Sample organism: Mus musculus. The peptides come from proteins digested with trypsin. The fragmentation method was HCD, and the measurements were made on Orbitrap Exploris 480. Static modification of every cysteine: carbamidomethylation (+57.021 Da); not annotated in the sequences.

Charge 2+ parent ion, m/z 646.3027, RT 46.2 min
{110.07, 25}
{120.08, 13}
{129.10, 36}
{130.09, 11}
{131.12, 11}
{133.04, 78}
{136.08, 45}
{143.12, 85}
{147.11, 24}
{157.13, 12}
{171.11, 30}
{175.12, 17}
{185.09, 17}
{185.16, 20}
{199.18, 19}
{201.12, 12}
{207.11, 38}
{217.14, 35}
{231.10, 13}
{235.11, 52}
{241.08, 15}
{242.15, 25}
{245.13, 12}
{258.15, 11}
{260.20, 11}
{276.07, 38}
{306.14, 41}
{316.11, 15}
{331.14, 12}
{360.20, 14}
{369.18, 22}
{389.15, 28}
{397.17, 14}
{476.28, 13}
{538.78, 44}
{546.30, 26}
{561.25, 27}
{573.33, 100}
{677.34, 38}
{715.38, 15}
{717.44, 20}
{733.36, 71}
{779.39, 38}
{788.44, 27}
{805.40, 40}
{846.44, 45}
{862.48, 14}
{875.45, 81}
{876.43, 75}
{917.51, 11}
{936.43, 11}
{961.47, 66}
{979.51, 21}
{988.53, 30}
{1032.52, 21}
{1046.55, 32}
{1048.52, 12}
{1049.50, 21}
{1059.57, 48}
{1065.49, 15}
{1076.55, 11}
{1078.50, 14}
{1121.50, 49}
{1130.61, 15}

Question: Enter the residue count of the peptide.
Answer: Its length is 11 residues.

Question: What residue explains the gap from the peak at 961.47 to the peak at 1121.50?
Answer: For a gap of 160.03, the match is cysteine (C) with carbamidomethylation, with residue mass 160.03.

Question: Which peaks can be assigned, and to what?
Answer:
- y1-18, 129.10
- y1-17, 130.09
- imm C(cam), 133.04
- a2, 143.12
- y1, 147.11
- b2, 171.11
- y2-18, 258.15
- b3, 331.14
- int LCD, 389.15
- y4, 476.28
- y9^2, 561.25
- y5, 573.33
- y6, 733.36
- y7, 846.44
- y8, 961.47
- y9, 1121.50

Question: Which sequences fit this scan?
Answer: GLCDLCPSLEK, 0.99

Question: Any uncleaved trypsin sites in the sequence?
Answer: Zero.